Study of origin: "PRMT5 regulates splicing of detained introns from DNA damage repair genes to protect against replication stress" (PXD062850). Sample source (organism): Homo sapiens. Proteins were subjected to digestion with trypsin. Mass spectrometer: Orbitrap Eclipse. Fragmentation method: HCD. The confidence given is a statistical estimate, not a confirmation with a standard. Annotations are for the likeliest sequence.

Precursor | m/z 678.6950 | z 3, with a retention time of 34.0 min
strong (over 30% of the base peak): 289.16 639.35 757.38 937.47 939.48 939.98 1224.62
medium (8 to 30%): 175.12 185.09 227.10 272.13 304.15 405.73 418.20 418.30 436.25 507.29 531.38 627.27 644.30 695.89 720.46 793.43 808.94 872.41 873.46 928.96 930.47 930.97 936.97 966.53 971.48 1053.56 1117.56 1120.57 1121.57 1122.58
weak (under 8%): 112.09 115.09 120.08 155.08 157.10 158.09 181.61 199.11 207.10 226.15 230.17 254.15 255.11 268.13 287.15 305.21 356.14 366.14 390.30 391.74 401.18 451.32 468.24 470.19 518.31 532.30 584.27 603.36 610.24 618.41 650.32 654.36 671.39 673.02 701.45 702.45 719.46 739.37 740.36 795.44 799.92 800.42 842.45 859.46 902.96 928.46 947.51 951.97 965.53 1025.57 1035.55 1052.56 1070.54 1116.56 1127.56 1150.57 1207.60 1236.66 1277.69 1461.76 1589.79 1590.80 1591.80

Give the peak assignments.
  175.12 y1
  289.16 y2
  418.20 y3
  644.30 y5
  757.38 y6
  872.41 y7
  971.48 y8
  1070.54 y9
  1127.56 y10
  1224.62 y11
  799.92 y14++
  436.25 b1
  507.29 b2
  654.36 b3
  405.73 b4++
  532.30 b7++
  1277.69 b9
  639.35 b9++
  695.89 b10++
  808.94 b12++
  873.46 b13++
  158.09 y1-NH3
  272.13 y2-NH3
  401.18 y3-NH3
  627.27 y5-NH3
  739.37 y6-H2O
  740.36 y6-NH3
  1207.60 y11-NH3
  793.43 b4-NH3
  947.51 b6-NH3
  673.02 parent-NH3+++
  155.08 int PG
  157.10 int GV
  199.11 int PE-CO
  227.10 int PE
  254.15 int PGV
  356.14 int PEE
  468.24 int PGVVD
  470.19 int PEEN
  112.09 R-NH3 immonium
  120.08 F immonium
  305.21 tag ion
  800.42 y14++ 13C

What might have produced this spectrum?
[TMTpro]-MAFRPGVVDLPEENR (99%)

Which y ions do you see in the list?
y1, y2, y3, y5, y6, y7, y8, y9, y10, y11 and y14.

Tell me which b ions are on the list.
b1, b2, b3, b4, b7, b9, b10, b12 and b13.

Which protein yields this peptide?
Double-strand-break repair protein rad21 homolog (RAD21, O60216), residues 87 to 101.